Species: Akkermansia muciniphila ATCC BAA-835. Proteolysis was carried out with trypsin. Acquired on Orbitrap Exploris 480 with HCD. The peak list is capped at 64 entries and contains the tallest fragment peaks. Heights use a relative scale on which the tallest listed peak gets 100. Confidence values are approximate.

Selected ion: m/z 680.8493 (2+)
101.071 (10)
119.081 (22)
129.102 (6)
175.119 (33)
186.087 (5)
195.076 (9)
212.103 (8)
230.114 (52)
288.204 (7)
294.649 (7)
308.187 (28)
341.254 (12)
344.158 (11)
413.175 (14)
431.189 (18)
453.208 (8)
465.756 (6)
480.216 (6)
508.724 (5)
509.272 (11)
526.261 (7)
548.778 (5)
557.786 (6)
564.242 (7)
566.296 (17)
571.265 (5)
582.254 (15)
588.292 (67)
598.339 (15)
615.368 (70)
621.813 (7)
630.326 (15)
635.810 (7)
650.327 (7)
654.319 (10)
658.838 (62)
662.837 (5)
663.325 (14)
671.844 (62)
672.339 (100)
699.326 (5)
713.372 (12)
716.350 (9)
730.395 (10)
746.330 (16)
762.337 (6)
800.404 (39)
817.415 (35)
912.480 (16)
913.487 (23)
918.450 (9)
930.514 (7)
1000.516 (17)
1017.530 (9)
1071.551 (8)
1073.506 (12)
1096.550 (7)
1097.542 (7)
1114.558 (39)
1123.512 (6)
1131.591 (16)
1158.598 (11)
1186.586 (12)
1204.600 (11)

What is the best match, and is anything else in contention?
TQNSLSDNGRLR
Reliability: 99%
Could also be: none close

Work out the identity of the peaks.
[(101.071, "Imm-Q"), (175.119, "y1"), (212.103, "b2-H2O"), (230.114, "b2"), (288.204, "y2"), (344.158, "b3"), (413.175, "b4-H2O"), (431.189, "b4"), (465.756, "y8^2"), (509.272, "y9^2"), (526.261, "b5-H2O"), (557.786, "y10-NH3^2"), (566.296, "y10^2"), (598.339, "y5-NH3"), (615.368, "y5"), (621.813, "y11-NH3^2"), (630.326, "y11^2"), (671.844, "p-H2O^2"), (672.339, "p-NH3^2"), (713.372, "y6-NH3"), (730.395, "y6"), (746.330, "b7"), (800.404, "y7-NH3"), (817.415, "y7"), (913.487, "y8-NH3"), (930.514, "y8"), (1000.516, "y9-NH3"), (1017.530, "y9"), (1073.506, "b10"), (1114.558, "y10-NH3"), (1131.591, "y10"), (1186.586, "b11")]
Likely interfering peptide: EVSHEPTQSGATTQPQMGR, 3+, precursor 680.98. Ions: b4 453.208, b5 582.254, y5 588.292, y6 716.350, y8 918.450